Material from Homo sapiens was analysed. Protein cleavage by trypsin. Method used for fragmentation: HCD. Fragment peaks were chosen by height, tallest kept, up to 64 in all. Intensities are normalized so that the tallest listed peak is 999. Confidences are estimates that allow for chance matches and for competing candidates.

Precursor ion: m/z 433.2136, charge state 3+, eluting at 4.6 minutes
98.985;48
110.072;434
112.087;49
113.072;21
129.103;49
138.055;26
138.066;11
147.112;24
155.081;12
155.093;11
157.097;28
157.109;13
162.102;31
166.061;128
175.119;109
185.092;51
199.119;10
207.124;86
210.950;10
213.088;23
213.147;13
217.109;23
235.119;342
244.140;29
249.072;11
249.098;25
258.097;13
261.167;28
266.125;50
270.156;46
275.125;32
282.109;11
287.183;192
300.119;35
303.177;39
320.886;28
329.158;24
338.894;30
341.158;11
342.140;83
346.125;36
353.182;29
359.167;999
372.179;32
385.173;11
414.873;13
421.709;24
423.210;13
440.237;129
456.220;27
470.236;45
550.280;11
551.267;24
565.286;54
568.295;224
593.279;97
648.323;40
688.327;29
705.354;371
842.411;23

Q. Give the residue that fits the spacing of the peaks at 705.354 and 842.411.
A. Taking the difference yields 137.057, in agreement with histidine (H), residue mass 137.059.

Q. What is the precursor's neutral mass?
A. First m/z − 1.00728, then × 3: 1296.619 Da.

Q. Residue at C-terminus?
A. It is arginine (R).

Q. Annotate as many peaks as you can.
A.
175.12,y_1 +R
303.18,y_2 +Q
440.24,y_3 +H
568.30,y_4 +Q
705.35,y_5 +H
353.18,y_5++
842.41,y_6 +H
421.71,y_6++
470.24,y_7++ +P
244.14,b_2 +RS
359.17,b_3 +D
456.22,b_4 +P
593.28,b_5 +H
157.11,y_1-H2O
423.21,y_3-NH3
551.27,y_4-NH3
688.33,y_5-NH3
341.16,b_3-H2O
342.14,b_3-NH3
565.29,a_5
185.09,internal-DP-CO
207.12,internal-PH-CO
213.09,internal-DP
235.12,internal-PH
266.13,internal-HQ
275.13,internal-HH
282.11,internal-SDP-H2O
300.12,internal-SDP
372.18,internal-PHH
110.07,imm. H
112.09,imm. R-NH3

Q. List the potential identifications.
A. RSDPHHQHQR
Confidence: 99%

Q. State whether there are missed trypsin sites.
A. The enzyme failed to cut after R1, giving a count of 1.

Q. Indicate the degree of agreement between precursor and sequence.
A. With a calculated m/z of 433.2134, the error comes to +0.4 ppm.